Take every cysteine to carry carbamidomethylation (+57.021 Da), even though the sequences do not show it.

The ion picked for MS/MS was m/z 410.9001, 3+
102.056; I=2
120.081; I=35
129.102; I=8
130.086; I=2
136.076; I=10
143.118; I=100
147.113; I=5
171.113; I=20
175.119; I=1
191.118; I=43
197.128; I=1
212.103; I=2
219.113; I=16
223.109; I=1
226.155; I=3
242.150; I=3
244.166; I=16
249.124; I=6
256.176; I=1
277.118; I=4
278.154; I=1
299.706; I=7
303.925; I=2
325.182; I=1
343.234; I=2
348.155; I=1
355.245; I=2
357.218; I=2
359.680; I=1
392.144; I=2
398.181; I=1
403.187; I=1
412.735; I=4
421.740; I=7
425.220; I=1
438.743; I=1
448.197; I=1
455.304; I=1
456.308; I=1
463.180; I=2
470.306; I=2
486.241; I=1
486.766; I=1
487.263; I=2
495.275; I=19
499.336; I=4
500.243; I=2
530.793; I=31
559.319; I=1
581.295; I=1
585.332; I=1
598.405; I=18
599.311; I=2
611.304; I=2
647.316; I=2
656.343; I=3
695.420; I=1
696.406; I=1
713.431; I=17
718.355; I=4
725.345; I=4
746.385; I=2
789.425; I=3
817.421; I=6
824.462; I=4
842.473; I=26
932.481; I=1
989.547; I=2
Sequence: GIAFEDVRVPK (prob. 99%)
Formula: C56H91N15O16 | Explained intensity: 87% | Bond coverage: 9 of 10 | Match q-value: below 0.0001 | Protein: Medium-chain specific acyl-CoA dehydrogenase, mitochondrial (Acadm, P45952) | Protein positions: 249-259 | Order not shown by the fragments: G1-I2
Labelled peaks: 147.113 y1 | 244.166 y2 | 343.234 y3 | 499.336 y4 | 598.405 y5 | 299.706 y5²⁺ | 713.431 y6 | 357.218 y6²⁺ | 842.473 y7 | 421.740 y7²⁺ | 989.547 y8 | 495.275 y8²⁺ | 530.793 y9²⁺ | 171.113 b2 | 242.150 b3 | 129.102 y1-H2O | 130.086 y1-NH3 | 226.155 y2-H2O | 695.420 y6-H2O | 696.406 y6-NH3 | 824.462 y7-H2O | 412.735 y7-H2O²⁺ | 486.766 y8-NH3²⁺ | 143.118 a2 | 191.118 internal-AF-CO | 197.128 internal-VP | 219.113 internal-AF | 249.124 internal-FE-CO | 256.176 internal-VR | 277.118 internal-FE | 348.155 internal-AFE | 355.245 internal-VRV | 392.144 internal-FED | 463.180 internal-AFED | 500.243 internal-EDVR | 102.056 Imm-E | 120.081 Imm-F

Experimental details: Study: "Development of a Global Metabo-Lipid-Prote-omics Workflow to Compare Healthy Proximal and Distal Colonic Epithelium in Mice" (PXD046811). The origin of the sample is Mus musculus. Recorded for this sample: genotype: wild type; health: healthy. The peptides result from digestion with trypsin. Run on Q Exactive HF-X, fragmented with HCD.